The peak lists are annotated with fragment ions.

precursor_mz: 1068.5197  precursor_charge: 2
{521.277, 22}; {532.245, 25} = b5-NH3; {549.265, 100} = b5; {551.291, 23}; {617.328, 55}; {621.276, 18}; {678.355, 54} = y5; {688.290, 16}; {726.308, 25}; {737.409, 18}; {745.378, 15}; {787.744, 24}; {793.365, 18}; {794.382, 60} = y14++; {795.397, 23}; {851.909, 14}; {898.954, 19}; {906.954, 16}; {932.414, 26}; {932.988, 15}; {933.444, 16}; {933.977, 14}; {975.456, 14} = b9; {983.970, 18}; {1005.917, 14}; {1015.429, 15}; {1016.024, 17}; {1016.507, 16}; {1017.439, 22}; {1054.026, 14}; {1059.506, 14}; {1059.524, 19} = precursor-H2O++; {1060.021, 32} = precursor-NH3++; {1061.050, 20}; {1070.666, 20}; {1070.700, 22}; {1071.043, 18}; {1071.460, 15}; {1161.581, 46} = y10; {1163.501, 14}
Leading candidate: IGTYNPNTNPATVDLNFER [0.60]
Precursor neutral mass: 2135.025 Da

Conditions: The sample was digested using trypsin. Data were collected on timsTOF Pro.